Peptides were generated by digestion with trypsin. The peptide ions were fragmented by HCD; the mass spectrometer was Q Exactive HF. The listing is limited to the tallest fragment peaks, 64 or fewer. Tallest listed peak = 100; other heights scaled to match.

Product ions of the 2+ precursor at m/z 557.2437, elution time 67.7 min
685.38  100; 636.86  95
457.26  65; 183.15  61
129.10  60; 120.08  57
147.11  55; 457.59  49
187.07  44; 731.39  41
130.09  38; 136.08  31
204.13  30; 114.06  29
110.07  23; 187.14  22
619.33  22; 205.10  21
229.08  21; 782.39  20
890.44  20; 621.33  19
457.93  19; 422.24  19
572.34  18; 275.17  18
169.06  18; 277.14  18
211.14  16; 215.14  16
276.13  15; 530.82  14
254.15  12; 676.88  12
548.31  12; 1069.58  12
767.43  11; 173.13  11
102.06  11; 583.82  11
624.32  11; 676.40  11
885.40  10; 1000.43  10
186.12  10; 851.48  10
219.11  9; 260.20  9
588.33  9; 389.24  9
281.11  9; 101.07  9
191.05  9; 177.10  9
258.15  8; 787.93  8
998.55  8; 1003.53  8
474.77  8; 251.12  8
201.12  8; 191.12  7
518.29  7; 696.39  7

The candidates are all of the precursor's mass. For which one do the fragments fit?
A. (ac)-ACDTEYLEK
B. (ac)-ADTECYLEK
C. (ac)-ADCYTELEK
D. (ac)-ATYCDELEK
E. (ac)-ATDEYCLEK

Answer: C, (ac)-ADCYTELEK.

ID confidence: 0.99
Fragment ions:
- 102.06: E immonium
- 114.06: b1
- 129.10: y1-H2O
- 130.09: y1-NH3
- 136.08: Y immonium
- 147.11: y1
- 229.08: b2
- 258.15: y2-H2O
- 389.24: y3
- 518.29: y4
- 619.33: y5
- 782.39: y6
- 885.40: y7
- 1000.43: y8